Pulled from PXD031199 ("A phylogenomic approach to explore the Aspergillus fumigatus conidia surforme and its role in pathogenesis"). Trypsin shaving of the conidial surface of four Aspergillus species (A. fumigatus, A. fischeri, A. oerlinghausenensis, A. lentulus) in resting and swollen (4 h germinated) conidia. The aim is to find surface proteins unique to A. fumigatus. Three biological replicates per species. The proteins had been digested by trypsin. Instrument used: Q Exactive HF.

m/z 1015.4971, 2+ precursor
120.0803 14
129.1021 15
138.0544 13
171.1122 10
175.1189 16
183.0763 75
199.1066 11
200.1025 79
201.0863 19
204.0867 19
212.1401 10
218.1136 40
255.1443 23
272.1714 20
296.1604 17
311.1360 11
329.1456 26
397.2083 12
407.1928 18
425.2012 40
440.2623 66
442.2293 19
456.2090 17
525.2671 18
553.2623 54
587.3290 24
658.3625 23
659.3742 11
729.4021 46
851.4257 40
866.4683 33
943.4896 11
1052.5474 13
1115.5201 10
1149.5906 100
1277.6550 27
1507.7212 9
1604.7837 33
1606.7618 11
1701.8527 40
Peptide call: [Acetyl]-SAQPPTEQPWHAAFPAPR, 99%
Mods: acetylation on the N-terminus
Calculated monoisotopic mass: 2028.9806 Da
Bond coverage: 14 of 17
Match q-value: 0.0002
Residues the ladder does not order: S1-A2, T6-E7, P15-A16
Fragment annotation:
120.0803 14 immonium F
129.1021 15 ?
138.0544 13 ?
171.1122 10 int PT-CO
175.1189 16 y1
183.0763 75 b2-H2O
199.1066 11 int PT
200.1025 79 int AQ
201.0863 19 b2
204.0867 19 ?
212.1401 10 ?
218.1136 40 ?
255.1443 23 y2-NH3
272.1714 20 y2
296.1604 17 int PPT
311.1360 11 b3-H2O
329.1456 26 b3
397.2083 12 ?
407.1928 18 ?
425.2012 40 int PPTE
440.2623 66 y4
442.2293 19 ?
456.2090 17 int PTEQ
525.2671 18 ?
553.2623 54 int PPTEQ
587.3290 24 y5
658.3625 23 y6
659.3742 11 ?
729.4021 46 y7
851.4257 40 y15^2
866.4683 33 y8
943.4896 11 ?
1052.5474 13 y9
1115.5201 10 ?
1149.5906 100 y10
1277.6550 27 y11
1507.7212 9 y13
1604.7837 33 y14
1606.7618 11 ?
1701.8527 40 y15